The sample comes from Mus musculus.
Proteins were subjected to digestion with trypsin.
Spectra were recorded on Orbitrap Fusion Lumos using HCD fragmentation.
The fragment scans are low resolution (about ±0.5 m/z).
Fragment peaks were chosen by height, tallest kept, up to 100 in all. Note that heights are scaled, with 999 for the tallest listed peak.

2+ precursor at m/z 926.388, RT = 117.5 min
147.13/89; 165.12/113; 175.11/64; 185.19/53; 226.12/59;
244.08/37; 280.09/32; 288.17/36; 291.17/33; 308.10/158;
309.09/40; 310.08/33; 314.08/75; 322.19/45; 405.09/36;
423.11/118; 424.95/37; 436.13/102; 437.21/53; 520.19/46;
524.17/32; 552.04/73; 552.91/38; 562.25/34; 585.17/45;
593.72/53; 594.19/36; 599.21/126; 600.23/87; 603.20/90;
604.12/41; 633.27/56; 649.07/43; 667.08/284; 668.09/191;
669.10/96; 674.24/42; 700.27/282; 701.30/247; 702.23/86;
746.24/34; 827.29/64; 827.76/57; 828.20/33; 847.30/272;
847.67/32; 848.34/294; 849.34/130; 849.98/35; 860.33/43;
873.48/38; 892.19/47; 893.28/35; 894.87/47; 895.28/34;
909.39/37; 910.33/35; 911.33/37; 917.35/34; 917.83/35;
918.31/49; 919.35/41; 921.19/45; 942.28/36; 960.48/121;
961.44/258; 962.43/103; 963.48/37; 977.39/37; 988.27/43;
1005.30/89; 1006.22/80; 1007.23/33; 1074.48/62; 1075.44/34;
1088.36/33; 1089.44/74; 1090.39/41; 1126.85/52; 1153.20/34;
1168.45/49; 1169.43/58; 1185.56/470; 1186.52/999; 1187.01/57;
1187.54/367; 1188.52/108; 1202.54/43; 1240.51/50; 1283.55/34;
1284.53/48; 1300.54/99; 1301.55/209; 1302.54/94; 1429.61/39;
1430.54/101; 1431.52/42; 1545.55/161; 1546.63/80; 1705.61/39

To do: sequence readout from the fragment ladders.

Precursor (2+) at m/z 926.388: neutral mass 1850.761 Da.

y-ion ladder, read starting at the C-terminus, from H2O plus a proton (19.018):
y1 175.11: +156.09 = R
y2 322.19: +147.08 = F
y3 436.13: +113.94 = N
y4 599.21: +163.08 = Y
y5 700.27: +101.06 = T
y6 847.30: +147.03 = F
y7 960.48: +113.18 = L/I
y9 1185.56: +225.08 = possibly K/Q + P
y10 1300.54: +114.98 = D
y11 1429.61: +129.07 = E
From the final y ion to the whole peptide (MH+): 422.16 = unidentified residues

From the N-terminus, the b series, with one proton (1.007) as its origin:
b2 308.10: +307.09 = possibly C(+57.02) + F, or C(+57.02) + M(+15.99)
b3 423.11: +115.01 = D
b4 552.04: +128.93 = E
b5 667.08: +115.04 = D
b7 892.19: +225.11 = possibly K/Q + P
b8 1005.30: +113.11 = L/I

From these steps alone: <307.09>DED<225.11>LFTYNFR. Each L may be isoleucine.

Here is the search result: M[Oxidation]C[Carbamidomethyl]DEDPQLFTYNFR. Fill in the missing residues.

307.09: M[Oxidation]C[Carbamidomethyl], 307.066 by calculation
225.11: PQ, 225.111 by calculation
The whole peptide comes to 1850.760 Da, against 1850.761 measured.

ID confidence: 99%
Labelled peaks:
mz,ion
175.11,y1
322.19,y2
436.13,y3
599.21,y4
700.27,y5
847.30,y6
960.48,y7
1185.56,y9
1300.54,y10
1429.61,y11
308.10,b2
423.11,b3
552.04,b4
667.08,b5
892.19,b7
1005.30,b8
1168.45,y9-NH3
1283.55,y10-NH3
405.09,b3-H2O
649.07,b5-H2O
746.24,b6-H2O
988.27,b8-NH3
280.09,a2
524.17,a4
917.35,prec-H2O(2+)